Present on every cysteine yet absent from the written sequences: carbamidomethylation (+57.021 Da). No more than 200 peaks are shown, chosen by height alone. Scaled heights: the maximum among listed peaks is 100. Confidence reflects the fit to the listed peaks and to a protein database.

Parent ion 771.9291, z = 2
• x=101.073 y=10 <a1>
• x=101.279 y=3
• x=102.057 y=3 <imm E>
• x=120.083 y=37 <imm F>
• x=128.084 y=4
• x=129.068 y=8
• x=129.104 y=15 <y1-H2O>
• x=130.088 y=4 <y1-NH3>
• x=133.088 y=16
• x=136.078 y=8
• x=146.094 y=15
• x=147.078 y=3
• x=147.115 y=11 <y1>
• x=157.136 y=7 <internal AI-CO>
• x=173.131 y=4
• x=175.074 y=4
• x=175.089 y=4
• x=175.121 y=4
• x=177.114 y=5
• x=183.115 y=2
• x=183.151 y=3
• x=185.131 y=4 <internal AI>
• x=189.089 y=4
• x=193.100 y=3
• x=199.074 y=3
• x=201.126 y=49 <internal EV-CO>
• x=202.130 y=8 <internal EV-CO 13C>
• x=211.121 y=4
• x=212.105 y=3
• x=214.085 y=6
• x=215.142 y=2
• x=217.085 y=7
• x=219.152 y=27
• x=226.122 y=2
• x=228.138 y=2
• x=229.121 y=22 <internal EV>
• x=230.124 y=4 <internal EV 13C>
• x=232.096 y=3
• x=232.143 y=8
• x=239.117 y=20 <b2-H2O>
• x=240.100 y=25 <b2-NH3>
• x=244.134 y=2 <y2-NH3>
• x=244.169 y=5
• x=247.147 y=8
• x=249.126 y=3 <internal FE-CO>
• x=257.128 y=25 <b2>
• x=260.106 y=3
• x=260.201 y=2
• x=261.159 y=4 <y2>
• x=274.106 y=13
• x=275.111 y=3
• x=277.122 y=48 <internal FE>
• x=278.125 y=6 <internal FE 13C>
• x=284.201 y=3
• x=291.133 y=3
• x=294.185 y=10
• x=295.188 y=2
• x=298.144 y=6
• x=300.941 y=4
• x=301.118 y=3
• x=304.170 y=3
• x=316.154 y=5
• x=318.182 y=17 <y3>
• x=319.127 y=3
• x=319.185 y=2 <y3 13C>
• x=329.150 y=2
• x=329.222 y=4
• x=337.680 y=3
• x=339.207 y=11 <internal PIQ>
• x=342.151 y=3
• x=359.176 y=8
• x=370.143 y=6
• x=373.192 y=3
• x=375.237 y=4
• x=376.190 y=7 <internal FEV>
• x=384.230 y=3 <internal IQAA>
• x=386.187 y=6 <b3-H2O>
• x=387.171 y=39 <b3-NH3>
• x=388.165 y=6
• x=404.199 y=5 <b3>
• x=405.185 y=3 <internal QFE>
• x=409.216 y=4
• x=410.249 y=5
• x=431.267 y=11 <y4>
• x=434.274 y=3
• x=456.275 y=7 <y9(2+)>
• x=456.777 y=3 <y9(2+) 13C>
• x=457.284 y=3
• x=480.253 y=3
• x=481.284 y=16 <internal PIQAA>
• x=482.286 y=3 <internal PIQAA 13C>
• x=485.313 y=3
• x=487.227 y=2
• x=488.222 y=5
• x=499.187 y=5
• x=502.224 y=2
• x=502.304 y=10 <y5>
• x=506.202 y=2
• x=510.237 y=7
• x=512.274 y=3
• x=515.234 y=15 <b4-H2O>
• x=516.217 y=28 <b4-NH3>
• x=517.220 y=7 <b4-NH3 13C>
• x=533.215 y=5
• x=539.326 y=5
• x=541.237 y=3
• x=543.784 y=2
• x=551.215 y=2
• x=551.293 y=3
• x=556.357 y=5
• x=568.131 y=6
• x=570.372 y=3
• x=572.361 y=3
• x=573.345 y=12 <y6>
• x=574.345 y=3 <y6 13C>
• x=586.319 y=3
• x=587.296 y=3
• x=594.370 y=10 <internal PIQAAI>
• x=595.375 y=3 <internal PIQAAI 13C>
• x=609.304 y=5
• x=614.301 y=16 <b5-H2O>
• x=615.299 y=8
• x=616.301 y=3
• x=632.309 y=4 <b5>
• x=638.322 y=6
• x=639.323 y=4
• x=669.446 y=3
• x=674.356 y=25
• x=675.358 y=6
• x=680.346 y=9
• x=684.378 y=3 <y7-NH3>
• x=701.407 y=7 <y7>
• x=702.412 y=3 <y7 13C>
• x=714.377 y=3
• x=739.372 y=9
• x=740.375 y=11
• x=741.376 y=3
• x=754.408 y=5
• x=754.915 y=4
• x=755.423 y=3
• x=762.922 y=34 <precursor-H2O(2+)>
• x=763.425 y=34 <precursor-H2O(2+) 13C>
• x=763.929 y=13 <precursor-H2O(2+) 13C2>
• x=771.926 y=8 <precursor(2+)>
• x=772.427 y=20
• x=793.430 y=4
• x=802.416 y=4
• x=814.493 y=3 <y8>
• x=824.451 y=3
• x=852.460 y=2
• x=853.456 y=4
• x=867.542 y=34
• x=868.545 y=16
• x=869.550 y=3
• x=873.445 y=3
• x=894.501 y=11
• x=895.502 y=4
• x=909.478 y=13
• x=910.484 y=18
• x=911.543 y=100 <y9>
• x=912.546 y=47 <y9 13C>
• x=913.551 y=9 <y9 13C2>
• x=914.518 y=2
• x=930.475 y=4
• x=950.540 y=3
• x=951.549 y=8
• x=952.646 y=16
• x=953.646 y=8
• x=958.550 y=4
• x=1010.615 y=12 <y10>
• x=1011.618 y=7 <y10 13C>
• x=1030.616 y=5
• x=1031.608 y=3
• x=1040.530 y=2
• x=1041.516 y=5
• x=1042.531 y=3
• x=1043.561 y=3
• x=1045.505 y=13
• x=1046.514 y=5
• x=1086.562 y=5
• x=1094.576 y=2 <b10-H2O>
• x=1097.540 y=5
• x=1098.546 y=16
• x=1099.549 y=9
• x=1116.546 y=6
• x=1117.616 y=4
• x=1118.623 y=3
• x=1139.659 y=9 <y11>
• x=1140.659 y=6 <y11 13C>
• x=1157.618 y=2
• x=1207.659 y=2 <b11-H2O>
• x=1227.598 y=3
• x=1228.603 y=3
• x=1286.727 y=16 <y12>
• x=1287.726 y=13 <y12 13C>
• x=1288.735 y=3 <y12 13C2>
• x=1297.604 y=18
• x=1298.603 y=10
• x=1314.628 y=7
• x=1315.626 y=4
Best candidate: QQFEVPIQAAIGNK - 0.99
PTMs: none
Monoisotopic mass: 1541.8202 Da
Bonds covered: 12 of 13
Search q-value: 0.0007
Precursor neutral mass: 1541.844 Da

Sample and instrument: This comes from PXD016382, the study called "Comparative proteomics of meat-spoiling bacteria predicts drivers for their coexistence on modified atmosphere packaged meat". Sample details: material: bacterial cells; medium: meat simulation medium; time: exponential growth phase. Cleaved with trypsin. Instrument: Q Exactive HF-X, HCD.